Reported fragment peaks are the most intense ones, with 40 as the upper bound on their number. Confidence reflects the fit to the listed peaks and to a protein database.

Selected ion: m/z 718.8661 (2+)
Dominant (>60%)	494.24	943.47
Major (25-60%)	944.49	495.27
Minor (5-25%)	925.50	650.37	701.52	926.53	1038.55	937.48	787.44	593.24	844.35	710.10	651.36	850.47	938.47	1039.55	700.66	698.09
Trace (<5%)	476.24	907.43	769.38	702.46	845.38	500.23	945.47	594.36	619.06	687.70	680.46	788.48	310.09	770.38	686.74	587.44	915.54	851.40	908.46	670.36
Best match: GVEITSEAGVPSYK, near certain
PTMs: none; Formula: C63H101N15O23; Theoretical neutral mass: 1435.7195 Da; Matched intensity: 86%; Order not fixed by the main ion series: G1-I4, E7-A8, P11-S12, Y13-K14
Explained peaks:
- 310.09: y2
- 476.24: y4-H2O
- 494.24: y4
- 495.27: y4+i
- 500.23: b5
- 587.44: b6
- 593.24: y5
- 594.36: y5+i
- 650.37: y6
- 651.36: y6+i
- 769.38: b8-H2O
- 770.38: b8-H2O+i
- 787.44: b8
- 788.48: b8+i
- 844.35: b9
- 845.38: b9+i
- 850.47: y8
- 851.40: y8+i
- 915.54: a10
- 925.50: b10-H2O
- 926.53: b10-H2O+i
- 937.48: y9
- 938.47: y9+i
- 943.47: b10
- 944.49: b10+i
- 1038.55: y10
- 1039.55: y10+i

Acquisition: Peptides were produced with trypsin as the protease. Instrument and fragmentation method: LTQ Orbitrap Velos, CID. Fragments were measured at unit resolution, so match them within 0.5 m/z.